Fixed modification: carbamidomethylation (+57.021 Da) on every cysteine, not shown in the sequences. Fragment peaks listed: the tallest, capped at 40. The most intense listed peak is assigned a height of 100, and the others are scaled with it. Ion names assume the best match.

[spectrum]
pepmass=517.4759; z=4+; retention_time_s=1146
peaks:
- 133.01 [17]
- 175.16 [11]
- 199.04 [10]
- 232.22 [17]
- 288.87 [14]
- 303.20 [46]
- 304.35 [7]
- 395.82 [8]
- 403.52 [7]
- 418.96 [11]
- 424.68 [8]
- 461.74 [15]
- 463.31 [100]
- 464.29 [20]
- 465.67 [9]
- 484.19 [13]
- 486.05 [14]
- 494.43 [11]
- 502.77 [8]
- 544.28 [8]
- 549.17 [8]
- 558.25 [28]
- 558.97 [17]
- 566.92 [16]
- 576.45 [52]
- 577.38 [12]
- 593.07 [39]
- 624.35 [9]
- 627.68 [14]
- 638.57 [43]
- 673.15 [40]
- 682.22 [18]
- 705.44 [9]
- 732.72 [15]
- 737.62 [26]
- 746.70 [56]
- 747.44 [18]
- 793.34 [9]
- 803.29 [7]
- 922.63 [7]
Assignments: 175.16 is y1, 303.20 is y3, 463.31 is y4, 232.22 is y4++, 576.45 is y5, 288.87 is y5++, 705.44 is y6, 627.68 is y16+++, 793.34 is b7, 465.67 is b8++, 494.43 is b9++, 638.57 is b11++, 682.22 is b12++, 746.70 is b13++, 803.29 is b14++, 549.17 is b10-H2O++, 737.62 is b13-H2O++, 558.25 is b10++ or y5-H2O, 464.29 is y4 isotope, 577.38 is y5 isotope
Candidates, best first:
- ADREGTYHGQCSELCGAR: high
Mods: only the fixed ones
Formula: C81H127N29O31S2
Precursor error: +2.5 ppm
Share of listed intensity explained: 64%
Backbone bonds with an ion: 10 of 17
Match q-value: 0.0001
Stretches of unproven order: A1-D2, R3-Y7, Q10-C11, G16-A17

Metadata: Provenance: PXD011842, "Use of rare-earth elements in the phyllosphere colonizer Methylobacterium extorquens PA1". Sample: Methylorubrum extorquens PA1. Sample conditions: strain: PA1; material: bacterial cells. Digest: trypsin. Instrument: Orbitrap Fusion (fragmentation by HCD). MS2 resolution: low (0.5 m/z tolerance).